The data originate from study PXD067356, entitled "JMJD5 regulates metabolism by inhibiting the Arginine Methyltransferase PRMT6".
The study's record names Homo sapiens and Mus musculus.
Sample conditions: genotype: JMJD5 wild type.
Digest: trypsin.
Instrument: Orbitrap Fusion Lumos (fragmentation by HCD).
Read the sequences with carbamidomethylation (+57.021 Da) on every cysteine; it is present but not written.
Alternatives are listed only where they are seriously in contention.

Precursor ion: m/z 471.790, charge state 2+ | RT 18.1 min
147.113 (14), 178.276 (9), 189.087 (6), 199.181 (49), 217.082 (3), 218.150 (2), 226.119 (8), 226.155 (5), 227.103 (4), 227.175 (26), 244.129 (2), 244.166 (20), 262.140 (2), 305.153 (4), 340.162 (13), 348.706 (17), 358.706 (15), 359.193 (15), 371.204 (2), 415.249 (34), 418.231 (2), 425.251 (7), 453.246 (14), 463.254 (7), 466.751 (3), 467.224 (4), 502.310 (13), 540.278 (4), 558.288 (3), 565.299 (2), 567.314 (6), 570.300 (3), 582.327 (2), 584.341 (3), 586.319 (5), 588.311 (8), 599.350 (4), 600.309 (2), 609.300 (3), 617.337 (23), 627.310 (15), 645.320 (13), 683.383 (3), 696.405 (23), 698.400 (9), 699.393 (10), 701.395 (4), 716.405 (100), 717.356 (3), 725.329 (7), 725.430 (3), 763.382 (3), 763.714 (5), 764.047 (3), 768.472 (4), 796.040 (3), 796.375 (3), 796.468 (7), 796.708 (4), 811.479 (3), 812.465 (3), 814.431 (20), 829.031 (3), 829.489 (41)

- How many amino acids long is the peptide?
  The peptide has 8 residues.

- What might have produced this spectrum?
  ILVDRQAK [near certain]

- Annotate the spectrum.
  - 147.113: y1
- 199.181: a2
- 218.150: y2
- 227.175: b2
- 358.706: y6++
- 371.204: internal VDR
- 415.249: y7++
- 502.310: y4
- 600.309: y5-NH3
- 617.337: y5
- 698.400: y6-H2O
- 716.405: y6
- 725.430: b6
- 768.472: a7
- 796.468: b7
- 811.479: y7-H2O
- 812.465: y7-NH3
- 829.489: y7
Likely also present: KPASSSSAPQNIPK [z=3] - b2 226.155, y2 244.166, b6 558.288, y5 599.350, b7 645.320, y6 696.405